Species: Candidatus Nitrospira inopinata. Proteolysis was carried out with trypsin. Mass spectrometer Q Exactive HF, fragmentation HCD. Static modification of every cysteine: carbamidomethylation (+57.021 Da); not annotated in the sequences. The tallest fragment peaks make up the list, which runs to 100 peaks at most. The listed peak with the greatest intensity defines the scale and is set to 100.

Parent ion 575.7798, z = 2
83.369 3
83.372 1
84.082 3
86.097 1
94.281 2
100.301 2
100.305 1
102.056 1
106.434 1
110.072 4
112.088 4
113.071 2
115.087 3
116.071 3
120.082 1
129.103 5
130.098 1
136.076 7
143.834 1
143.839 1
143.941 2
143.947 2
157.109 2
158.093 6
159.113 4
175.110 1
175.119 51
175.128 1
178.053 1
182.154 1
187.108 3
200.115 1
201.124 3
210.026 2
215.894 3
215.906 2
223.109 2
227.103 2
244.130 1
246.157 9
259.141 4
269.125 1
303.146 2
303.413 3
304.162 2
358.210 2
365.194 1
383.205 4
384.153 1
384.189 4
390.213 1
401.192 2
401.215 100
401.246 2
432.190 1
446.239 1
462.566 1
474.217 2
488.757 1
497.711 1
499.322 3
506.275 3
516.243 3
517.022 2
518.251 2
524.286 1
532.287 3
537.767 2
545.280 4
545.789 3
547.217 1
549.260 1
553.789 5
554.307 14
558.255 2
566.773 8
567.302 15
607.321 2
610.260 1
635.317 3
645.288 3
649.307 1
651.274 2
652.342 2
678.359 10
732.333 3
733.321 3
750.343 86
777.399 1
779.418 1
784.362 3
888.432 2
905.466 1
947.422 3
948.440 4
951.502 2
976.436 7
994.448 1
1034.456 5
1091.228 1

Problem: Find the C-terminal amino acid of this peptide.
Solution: The residue is arginine (R).

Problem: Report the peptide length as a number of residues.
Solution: Residue count: 9.

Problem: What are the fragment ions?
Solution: 175.119 = y1 | 304.162 = y2 | 401.215 = y3 | 516.243 = y4 | 645.288 = y5 | 187.108 = b2 | 506.275 = b4 | 635.317 = b5 | 750.343 = b6 | 976.436 = b8 | 157.109 = y1-H2O | 158.093 = y1-NH3 | 383.205 = y3-H2O | 384.189 = y3-NH3 | 784.362 = y6-NH3 | 947.422 = y7-NH3 | 474.217 = y7-NH3^2+ | 1034.456 = y8-NH3 | 732.333 = b6-H2O | 733.321 = b6-NH3 | 159.113 = a2 | 607.321 = a5 | 948.440 = a8 | 566.773 = p-H2O^2+ | 227.103 = internal PE | 102.056 = imm(E) | 112.088 = imm(R-NH3) | 136.076 = imm(Y)

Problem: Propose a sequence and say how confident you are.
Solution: VSYREDPER, almost certain

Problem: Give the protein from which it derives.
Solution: MscS Mechanosensitive ion channel (NITINOP_0574, A0A0S4KQV5), residues 195 to 203.

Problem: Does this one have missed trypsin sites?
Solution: Total missed: 1 (after R4).

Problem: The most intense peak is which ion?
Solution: That's y3 at m/z 401.215, in other words the last 3 residues (PER), charge 1+.

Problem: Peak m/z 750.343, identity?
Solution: The signal at m/z 750.343 is annotated b6: the first 6 residues (VSYRED), charge 1+.